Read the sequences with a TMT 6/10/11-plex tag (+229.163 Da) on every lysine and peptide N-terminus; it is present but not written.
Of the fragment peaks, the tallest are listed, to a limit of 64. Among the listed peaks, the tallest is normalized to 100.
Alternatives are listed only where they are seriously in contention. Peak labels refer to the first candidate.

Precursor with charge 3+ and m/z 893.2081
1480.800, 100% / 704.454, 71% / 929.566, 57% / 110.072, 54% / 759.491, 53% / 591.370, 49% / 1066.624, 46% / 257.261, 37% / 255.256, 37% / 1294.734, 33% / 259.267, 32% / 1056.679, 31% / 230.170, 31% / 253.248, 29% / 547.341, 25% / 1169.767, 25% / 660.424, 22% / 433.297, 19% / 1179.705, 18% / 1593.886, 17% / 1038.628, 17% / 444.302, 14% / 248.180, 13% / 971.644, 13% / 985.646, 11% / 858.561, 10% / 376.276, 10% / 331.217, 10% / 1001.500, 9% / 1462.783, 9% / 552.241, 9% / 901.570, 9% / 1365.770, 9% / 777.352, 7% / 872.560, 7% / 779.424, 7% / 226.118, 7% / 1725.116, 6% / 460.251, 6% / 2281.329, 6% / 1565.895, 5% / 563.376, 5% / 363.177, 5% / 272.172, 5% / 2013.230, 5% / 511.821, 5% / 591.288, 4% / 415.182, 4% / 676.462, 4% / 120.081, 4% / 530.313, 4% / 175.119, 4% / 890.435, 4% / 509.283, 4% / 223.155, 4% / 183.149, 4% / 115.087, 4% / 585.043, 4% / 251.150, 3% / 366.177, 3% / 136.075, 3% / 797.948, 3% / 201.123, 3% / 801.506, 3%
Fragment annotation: [(110.072, "Imm-H"), (120.081, "Imm-F"), (223.155, "internal HI-CO"), (226.118, "internal PQ"), (230.170, "tag ion"), (251.150, "internal HI"), (331.217, "b1+"), (363.177, "internal PQH"), (366.177, "internal HID"), (376.276, "y1+"), (415.182, "internal IDAD"), (433.297, "y2+"), (444.302, "b2+"), (530.313, "y3-NH3+"), (547.341, "y3+"), (563.376, "a3+"), (591.288, "internal PQHID"), (591.370, "b3+"), (660.424, "y4+"), (676.462, "a4+"), (704.454, "b4+"), (759.491, "y5+"), (801.506, "b5+"), (858.561, "y6+"), (901.570, "a6+"), (929.566, "b6+"), (971.644, "y7+"), (1038.628, "a7+"), (1066.624, "b7+"), (1179.705, "b8+"), (1294.734, "b9+"), (1365.770, "b10+"), (1462.783, "b11-H2O+"), (1480.800, "b11+"), (1565.895, "a12+"), (1593.886, "b12+")]
Leading candidate: TIFLPQHIDADLILVVLNGK - very strong
Modifications: only the fixed ones
Elemental formula: C120[13C]8H211N27[15N]2O32
Error: +1.5 ppm
Intensity explained: 70%
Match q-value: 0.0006
Measured neutral mass: 2676.602 Da
Cleavage: one end was not made by the enzyme
Order not fixed by the main ion series: none

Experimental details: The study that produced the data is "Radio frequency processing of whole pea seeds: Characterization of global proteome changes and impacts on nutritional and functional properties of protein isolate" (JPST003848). In terms of species, the sample is from Lathyrus oleraceus subsp. oleraceus. Conditions of this sample: material: seed protein isolate. Digestion protease: trypsin. Tandem mass spectra were obtained on Q Exactive.